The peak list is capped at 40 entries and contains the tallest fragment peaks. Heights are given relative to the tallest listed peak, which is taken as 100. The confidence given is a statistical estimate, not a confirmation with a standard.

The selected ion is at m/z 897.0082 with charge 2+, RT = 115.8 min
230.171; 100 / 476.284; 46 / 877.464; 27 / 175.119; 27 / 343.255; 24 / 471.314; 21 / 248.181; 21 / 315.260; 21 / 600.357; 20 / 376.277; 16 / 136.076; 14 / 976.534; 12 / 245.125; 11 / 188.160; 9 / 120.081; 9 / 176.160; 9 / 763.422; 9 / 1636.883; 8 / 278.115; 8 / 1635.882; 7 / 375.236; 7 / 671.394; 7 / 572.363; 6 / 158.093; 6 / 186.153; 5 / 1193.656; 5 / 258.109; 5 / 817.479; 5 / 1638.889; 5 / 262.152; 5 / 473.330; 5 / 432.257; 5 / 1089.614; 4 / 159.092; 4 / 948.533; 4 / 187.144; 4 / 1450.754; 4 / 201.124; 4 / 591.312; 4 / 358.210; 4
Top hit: (tmt)-IQEYNVLLDTLSR
Reliability: 99%
PTMs: a TMT 6/10/11-plex tag on the N-terminus | Monoisotopic mass: 1791.9934 Da | Mass error: +4.7 ppm | Share of listed intensity explained: 78% | Cleavages seen: 12 of 12 | Measured neutral mass: 1792.002 Da
Fragment matches:
Imm-Y 136.076
y1-17 158.093
y1 175.119
internal LS 201.124
whole tag 230.171
y2-17 245.125
internal QE 258.109
y2 262.152
internal YN 278.115
a1 315.260
b1 343.255
y3-17 358.210
y3 375.236
b2 471.314
y4 476.284
a3 572.363
y5 591.312
b3 600.357
b4 763.422
y7 817.479
b5 877.464
a6 948.533
b6 976.534
b7 1089.614
y10 1193.656
y12 1450.754

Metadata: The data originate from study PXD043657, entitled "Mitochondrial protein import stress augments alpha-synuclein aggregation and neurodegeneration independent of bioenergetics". The sample was prepared from Mus musculus. The enzyme used for digestion was trypsin. What were the spectra measured on? Orbitrap Fusion Lumos.